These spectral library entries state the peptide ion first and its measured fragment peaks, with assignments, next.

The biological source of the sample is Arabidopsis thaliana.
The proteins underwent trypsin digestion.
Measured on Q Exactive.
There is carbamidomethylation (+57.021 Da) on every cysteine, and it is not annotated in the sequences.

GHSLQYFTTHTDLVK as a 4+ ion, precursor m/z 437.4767
```
[356.706,67] [y6(2+)]
[377.195,67] [b4-H2O]
[395.205,70] [b4]
[402.237,57]
[407.228,61] [y7(2+)]
[412.237,75]
[457.752,100] [y8(2+)]
[467.219,25]
[505.255,19] [b5-H2O]
[513.282,38]
[523.262,84] [b5]
[531.287,97] [y9(2+)]
[545.305,17]
[556.233,36]
[568.270,30]
[575.346,61] [y5]
[589.291,20]
[597.802,27]
[624.310,28]
[641.328,49]
[651.311,18]
[659.348,47]
[669.317,55]
[686.325,33] [b6]
[694.328,51]
[703.296,17]
[712.402,72] [y6]
[744.440,79]
[790.389,24]
[813.450,59] [y7]
[816.384,30]
[914.492,73] [y8]
[919.433,22]
```
P(correct): 0.98

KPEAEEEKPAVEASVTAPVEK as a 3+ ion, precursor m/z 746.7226
```
[397.207,20] [internal PAVE]
[472.274,87] [y4]
[484.311,12]
[511.419,15]
[520.764,14]
[543.314,23] [y5]
[559.280,30]
[590.811,16]
[604.813,44] [b11(2+)]
[644.360,62] [y6]
[684.323,17] [b6]
[699.376,43]
[716.809,14]
[740.712,66] [p-H2O(3+)]
[755.398,22]
[813.363,57] [b7]
[830.458,30] [y8]
[856.459,34]
[883.936,20] [b17(2+)]
[901.507,35] [y9]
[941.464,59] [b8]
[1030.541,98] [y10]
[1055.537,100] [y20(2+)]
[1121.154,19]
[1130.615,22]
[1297.704,39] [y13]
```
P(correct): 0.99